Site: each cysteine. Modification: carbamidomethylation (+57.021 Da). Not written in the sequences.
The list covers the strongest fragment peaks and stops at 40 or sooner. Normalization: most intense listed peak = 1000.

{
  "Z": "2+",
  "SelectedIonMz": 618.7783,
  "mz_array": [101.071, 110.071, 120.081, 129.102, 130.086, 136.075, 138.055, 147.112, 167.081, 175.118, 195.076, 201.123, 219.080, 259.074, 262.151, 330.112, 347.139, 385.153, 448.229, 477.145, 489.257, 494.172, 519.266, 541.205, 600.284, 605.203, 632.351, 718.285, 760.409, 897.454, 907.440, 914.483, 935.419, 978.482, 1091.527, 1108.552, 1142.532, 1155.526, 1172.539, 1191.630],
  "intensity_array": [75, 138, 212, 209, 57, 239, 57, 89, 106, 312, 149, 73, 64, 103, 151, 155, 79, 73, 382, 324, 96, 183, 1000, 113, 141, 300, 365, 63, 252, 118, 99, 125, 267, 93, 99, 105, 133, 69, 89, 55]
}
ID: [-17.0265]-QM[+15.9949]AM[+15.9949]QIAWSR, almost certain
PTMs: cyclisation to pyroglutamate on the N-terminus, oxidation on M2 and oxidation on M4
Formula: C52H81N15O16S2
Calculated monoisotopic mass: 1235.5427 Da
Precursor error: -0.5 ppm
Bond coverage: 8 of 9
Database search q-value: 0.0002
Protein: Plasminogen receptor (KT) (PLGRKT, Q9HBL7)
Position in protein: 42-51
Taxon: Homo sapiens
Observed mass: 1235.542 Da
Residues whose order the peaks leave open: Q1-M2
Peak identities:
175.118  y(1)
262.151  y(2)
448.229  y(3)
519.266  y(4)
632.351  y(5)
760.409  y(6)
907.440  y(7)
978.482  y(8)
259.074  b(2)
330.112  b(3)
477.145  b(4)
605.203  b(5)
718.285  b(6)
914.483  y(8)-CH4SO
195.076  b(2)-CH4SO
541.205  b(5)-CH4SO
219.080  internal-M[+15.9949]A
347.139  internal-AM[+15.9949]Q
494.172  internal-M[+15.9949]AM[+15.9949]Q
101.071  immonium Q

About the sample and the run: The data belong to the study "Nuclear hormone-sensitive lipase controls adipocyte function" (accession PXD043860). Sample from Homo sapiens. Proteolysis was carried out with trypsin. Instrument of acquisition: Q Exactive. Fragment m/z values are singly charged equivalents where a charge could be assigned, and as recorded otherwise.